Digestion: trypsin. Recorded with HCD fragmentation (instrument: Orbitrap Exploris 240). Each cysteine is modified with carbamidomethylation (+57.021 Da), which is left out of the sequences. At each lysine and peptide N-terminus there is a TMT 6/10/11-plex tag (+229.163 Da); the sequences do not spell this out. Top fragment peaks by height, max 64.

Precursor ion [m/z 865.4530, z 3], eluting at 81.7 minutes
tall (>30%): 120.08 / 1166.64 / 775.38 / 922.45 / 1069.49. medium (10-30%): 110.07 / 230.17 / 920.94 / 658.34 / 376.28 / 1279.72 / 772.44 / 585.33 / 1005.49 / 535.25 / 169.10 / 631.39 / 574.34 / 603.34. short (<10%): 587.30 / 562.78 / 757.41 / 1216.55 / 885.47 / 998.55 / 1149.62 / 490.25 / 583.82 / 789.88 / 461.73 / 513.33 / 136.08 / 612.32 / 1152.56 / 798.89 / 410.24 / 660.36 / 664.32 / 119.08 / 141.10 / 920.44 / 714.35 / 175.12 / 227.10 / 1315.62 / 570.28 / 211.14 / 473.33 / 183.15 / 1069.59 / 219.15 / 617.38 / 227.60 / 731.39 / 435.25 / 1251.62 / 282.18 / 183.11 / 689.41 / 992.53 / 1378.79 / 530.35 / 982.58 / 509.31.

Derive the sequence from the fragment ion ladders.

Precursor m/z 865.4530, charge 3+, neutral mass 2593.337 Da.

y series, C-terminal residue first, counted from water plus a proton (19.018):
y1 175.12: +156.10 = R
y? 587.30: +412.18 = a stretch that the mass alone does not identify
y? 658.34: +71.04 = A
y? 757.41: +99.07 = V
y? 885.47: +128.06 = Q
y? 998.55: +113.08 = L/I
y? 1069.59: +71.04 = A
y? 1166.64: +97.05 = P
y? 1279.72: +113.08 = L/I
y? 1378.79: +99.07 = V
Subtracting the last y ion from MH+: 1215.55 = a stretch that the mass alone does not identify

b ions read from the N-terminal end; the starting point is a proton (1.007):
b2 490.25: +489.24 = a gap that may be E + M, after taking off the terminal +229.16 (this step gives no order)
b3 603.34: +113.09 = L/I
b4 660.36: +57.02 = G
b5 775.38: +115.02 = D
b6 922.45: +147.07 = F
b7 1069.49: +147.04 = M(+15.99)
b8 1216.55: +147.06 = F
b9 1315.62: +99.07 = V

From these steps alone: (489.24 Da)LGDFM(ox)FVLPALQVA(412.18 Da)R. Read L as L or I.

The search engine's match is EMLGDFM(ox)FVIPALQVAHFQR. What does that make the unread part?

(tmt)-EM weighs 489.246, for the gap of 489.24.
HFQ weighs 412.186, for the gap of 412.18.
The whole peptide comes to 2593.339 Da, against 2593.337 measured.

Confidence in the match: very strong
Fragment annotation: {"imm(H)": 110.07, "imm(F)": 120.08, "PA-CO internal": 141.10, "PA internal": 169.10, "y1": 175.12, "IP-CO internal": 183.15, "IP internal": 211.14, "whole tag": 230.17, "IPA internal": 282.18, "PALQ internal": 410.24, "b2": 490.25, "PALQV internal": 509.31, "y4-NH3": 570.28, "y10 2+": 583.82, "y4": 587.30, "b3": 603.34, "y5": 658.34, "b4": 660.36, "y6": 757.41, "b5": 775.38, "y7": 885.47, "b6": 922.45, "y8": 998.55, "b7-CH4SO": 1005.49, "b7": 1069.49, "y9": 1069.59, "y10-NH3": 1149.62, "b8-CH4SO": 1152.56, "y10": 1166.64, "b8": 1216.55, "b9-CH4SO": 1251.62, "y11": 1279.72, "b9": 1315.62, "y12": 1378.79}